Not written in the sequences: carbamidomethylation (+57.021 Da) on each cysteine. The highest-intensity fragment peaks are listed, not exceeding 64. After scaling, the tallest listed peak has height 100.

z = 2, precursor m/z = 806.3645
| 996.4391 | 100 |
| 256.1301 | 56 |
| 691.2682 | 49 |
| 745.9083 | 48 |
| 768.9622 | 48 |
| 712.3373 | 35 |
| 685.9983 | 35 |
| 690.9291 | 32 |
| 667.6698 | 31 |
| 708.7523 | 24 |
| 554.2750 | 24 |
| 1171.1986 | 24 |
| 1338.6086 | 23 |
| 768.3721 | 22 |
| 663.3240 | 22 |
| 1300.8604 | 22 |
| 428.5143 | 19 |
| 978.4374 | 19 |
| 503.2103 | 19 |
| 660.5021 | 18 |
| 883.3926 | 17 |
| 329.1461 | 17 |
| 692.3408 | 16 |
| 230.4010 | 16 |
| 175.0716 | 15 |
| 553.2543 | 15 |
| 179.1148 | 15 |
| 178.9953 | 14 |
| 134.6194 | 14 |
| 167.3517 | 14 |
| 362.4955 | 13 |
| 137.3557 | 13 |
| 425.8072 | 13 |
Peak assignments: none made
Possible identities: none found
Neutral mass: 1610.714 Da

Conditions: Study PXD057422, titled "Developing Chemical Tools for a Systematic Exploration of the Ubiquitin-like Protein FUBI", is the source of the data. Species sampled: Homo sapiens. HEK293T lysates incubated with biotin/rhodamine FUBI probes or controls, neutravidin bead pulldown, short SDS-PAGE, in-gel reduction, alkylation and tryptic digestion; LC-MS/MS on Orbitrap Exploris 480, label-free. Sample details: strain: HEK293T; material: cell lysate pulldown; extract: neutravidin affinity pulldown. For digestion, trypsin was used. Recorded on Orbitrap Exploris 480. Fragment m/z values are singly charged equivalents where a charge could be assigned, and as recorded otherwise.